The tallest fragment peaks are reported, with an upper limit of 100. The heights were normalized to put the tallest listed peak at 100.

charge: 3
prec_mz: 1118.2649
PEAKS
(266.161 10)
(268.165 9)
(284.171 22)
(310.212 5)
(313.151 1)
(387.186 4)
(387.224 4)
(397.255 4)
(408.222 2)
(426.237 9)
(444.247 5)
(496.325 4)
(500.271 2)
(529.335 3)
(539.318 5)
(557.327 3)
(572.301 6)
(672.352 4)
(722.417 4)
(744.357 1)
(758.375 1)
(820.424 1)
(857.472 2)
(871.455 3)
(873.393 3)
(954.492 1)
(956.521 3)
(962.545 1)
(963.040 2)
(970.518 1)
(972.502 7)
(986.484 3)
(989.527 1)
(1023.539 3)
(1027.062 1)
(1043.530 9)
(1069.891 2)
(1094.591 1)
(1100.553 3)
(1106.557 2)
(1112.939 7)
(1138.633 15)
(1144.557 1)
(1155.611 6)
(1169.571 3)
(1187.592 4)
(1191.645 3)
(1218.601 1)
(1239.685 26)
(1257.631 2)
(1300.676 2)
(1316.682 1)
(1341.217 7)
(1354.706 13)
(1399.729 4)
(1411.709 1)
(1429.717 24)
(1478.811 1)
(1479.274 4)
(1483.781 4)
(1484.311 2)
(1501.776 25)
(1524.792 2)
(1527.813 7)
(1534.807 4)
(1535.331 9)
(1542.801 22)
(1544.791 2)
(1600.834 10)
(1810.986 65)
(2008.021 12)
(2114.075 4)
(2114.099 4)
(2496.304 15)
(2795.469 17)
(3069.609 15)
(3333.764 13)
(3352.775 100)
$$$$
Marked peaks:
284.171 → y2
397.255 → y3
496.325 → y4
722.417 → y6
1138.633 → y9
1239.685 → y10
1354.706 → y11
1501.776 → y12
1600.834 → y13
1810.986 → y15
962.545 → y16^2
1027.062 → y17^2
1155.611 → y20^2
2496.304 → y22
1341.217 → y24^2
1483.781 → y27^2
1094.591 → y30^3
387.224 → b4
444.247 → b5
557.327 → b6
672.352 → b7
857.472 → b9
972.502 → b10
1043.530 → b11
1100.553 → b12
1187.592 → b13
1300.676 → b14
1429.717 → b15
1542.801 → b16
820.424 → b17^2
2114.099 → b21
3069.609 → b29
1535.331 → b29^2
266.161 → y2-H2O
268.165 → b3-H2O
426.237 → b5-H2O
539.318 → b6-H2O
954.492 → b10-H2O
1169.571 → b13-H2O
1411.709 → b15-H2O
1524.792 → b16-H2O
529.335 → a6
3352.775 → prec
310.212 → internal PIV
387.186 → internal TGID
963.040 → y16^2 iso1
Best hit: ATITGIDGKDAGSIELPIVFDTPYRPEVIHK
Conf.: firm, 99%
Runners-up: none in contention
Chemical formula: C152H242N38O47
Precursor mass error: +0.4 ppm
Matched intensity: 80%
Bond coverage: 23 of 30
Taxon: Nitrososphaera viennensis
Observed mass: 3351.773 Da
Order taken from the database: T2-T4, G8-K9, P23-R25, P26-E27, H30-K31

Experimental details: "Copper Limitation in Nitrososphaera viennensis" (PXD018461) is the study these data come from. Derived from Nitrososphaera viennensis EN76. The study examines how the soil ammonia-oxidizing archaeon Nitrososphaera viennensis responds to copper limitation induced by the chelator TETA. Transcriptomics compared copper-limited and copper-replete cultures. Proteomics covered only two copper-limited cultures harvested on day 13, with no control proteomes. Sample conditions: strain: EN76; material: cells; treatment: copper limitation (TETA chelator); time: 13 days; extract: TRIzol protein extract. Proteins were digested with trypsin. Tandem mass spectra were obtained on Q Exactive Plus. Note that fragments of known charge are reported as if singly charged.